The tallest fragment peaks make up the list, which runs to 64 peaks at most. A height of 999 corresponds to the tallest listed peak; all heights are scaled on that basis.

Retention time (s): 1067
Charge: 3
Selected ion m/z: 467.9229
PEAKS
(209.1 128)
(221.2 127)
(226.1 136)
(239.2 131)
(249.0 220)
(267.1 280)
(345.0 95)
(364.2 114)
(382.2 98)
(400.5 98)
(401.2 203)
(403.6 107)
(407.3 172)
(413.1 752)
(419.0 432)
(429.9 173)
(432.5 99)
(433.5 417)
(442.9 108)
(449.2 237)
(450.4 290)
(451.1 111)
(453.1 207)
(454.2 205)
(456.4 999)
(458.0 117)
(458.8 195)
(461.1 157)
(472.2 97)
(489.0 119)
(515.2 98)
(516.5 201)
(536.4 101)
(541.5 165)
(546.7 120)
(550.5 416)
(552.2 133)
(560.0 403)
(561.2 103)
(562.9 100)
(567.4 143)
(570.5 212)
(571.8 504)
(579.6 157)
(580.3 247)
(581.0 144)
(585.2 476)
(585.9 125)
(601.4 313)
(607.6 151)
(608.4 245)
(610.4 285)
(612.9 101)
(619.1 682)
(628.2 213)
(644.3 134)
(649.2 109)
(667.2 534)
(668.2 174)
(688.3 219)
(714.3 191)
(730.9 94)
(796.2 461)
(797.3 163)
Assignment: NKQTIEKVSAHF
Match probability: 99%
Mods: none | Elemental formula: C62H100N18O19 | Share of listed intensity explained: 21% | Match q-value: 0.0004 | Protein's organism: Trichococcus patagoniensis | Measured neutral mass: 1400.747 Da | Order taken from the database: Q3-T4, S9-A10
Fragment annotation: 619.1 b11²⁺, 585.2 b5, 550.5 b10²⁺, 560.0 y5, 580.3 y10²⁺, 688.3 y6, 714.3 b6, 461.1 y4, 644.3 y11²⁺, 561.2 y5 13C, 472.2 b4

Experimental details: The sample was obtained from Trichococcus patagoniensis. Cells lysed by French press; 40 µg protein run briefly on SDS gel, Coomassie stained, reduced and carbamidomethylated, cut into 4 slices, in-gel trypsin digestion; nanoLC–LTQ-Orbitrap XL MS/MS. Conditions of this sample: strain: DSM 18806T; material: cells; treatment: growth at 0 °C; extract: French press lysate, in-gel tryptic digest; fraction: gel slice b. Enzyme used for proteolysis: trypsin. The data were collected using CID fragmentation. Fragment m/z values are accurate only to about 0.5.